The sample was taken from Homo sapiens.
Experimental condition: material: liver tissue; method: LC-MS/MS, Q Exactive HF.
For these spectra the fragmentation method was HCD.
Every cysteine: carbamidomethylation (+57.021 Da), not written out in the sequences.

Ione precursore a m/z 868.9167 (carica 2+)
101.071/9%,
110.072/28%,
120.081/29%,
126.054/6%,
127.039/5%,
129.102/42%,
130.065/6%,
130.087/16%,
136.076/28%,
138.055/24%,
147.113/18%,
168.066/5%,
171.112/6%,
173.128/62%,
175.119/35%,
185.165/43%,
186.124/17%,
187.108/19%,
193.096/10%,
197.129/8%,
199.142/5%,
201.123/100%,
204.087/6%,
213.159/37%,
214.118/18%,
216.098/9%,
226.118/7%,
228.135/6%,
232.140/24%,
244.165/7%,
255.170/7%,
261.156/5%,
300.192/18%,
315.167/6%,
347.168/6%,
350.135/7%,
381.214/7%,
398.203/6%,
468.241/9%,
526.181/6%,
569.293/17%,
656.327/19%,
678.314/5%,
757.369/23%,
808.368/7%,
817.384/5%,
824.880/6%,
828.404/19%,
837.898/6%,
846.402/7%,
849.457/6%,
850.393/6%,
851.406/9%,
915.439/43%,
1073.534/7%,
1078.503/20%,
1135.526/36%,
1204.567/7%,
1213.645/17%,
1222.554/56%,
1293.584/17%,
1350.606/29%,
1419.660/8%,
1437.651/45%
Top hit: SLVSGASGYSATSTSSFK (99%)
Monoisotopic mass: 1735.8265 Da | Observed mass: 1735.819 Da | Residues the ladder does not order: S1-L2, S16-F17
Peak identities:
m/z 120.081: Imm-F
m/z 129.102: y1-H2O
m/z 130.087: y1-NH3
m/z 136.076: Imm-Y
m/z 147.113: y1
m/z 173.128: a2
m/z 185.165: int(LV-CO)
m/z 187.108: int(VS)
m/z 201.123: b2
m/z 213.159: int(LV)
m/z 216.098: int(SGA)
m/z 300.192: b3
m/z 315.167: int(VSGA)
m/z 381.214: y3
m/z 468.241: y4
m/z 569.293: y5
m/z 656.327: y6
m/z 757.369: y7
m/z 828.404: y8
m/z 915.439: y9
m/z 1078.503: y10
m/z 1135.526: y11
m/z 1204.567: y12-H2O
m/z 1222.554: y12
m/z 1293.584: y13
m/z 1350.606: y14
m/z 1419.660: y15-H2O
m/z 1437.651: y15